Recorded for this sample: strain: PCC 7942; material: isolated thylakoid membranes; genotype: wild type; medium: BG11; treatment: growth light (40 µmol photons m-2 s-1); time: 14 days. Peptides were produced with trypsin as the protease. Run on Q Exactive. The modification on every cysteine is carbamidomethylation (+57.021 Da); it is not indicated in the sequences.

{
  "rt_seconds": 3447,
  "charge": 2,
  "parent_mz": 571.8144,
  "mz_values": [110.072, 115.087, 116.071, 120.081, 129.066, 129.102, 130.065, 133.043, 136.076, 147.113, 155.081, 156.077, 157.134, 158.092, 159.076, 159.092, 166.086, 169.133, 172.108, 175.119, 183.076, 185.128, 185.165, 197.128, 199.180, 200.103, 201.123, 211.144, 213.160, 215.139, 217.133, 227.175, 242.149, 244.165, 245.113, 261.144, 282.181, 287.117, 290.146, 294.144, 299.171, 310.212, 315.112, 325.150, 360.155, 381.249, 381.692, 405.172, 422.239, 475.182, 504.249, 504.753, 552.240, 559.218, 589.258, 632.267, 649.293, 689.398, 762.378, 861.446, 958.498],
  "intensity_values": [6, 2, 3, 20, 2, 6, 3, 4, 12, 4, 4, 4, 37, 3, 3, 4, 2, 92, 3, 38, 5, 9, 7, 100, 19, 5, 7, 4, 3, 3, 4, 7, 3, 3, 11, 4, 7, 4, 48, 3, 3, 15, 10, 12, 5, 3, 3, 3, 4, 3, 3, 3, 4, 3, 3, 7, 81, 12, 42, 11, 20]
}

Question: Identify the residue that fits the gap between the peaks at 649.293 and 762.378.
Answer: That is a gap of 113.085, so it matches leucine or isoleucine (L/I) (residue mass 113.084).

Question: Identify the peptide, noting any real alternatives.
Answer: ALPVLPFDDR
Posterior probability: 99%

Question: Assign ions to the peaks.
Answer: imm(F) (120.081), a2+ (157.134), y1-NH3+ (158.092), int PV-CO (169.133), y1+ (175.119), b2+ (185.128), int VL-CO (185.165), int PV (197.128), int LP (211.144), int VL (213.160), b3+ (282.181), y2+ (290.146), int LPV (310.212), y5++ (325.150), int PFD (360.155), b4+ (381.249), y6++ (381.692), y3+ (405.172), int PFDD (475.182), y4+ (552.240), y5-NH3+ (632.267), y5+ (649.293), y6+ (762.378), y7+ (861.446), y8+ (958.498)

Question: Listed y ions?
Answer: y1, y2, y3, y4, y5, y6, y7 and y8.

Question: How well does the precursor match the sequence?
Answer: Using the theoretical m/z of 571.8139, one obtains an error of +1.0 ppm.

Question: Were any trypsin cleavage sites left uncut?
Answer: The peptide contains none.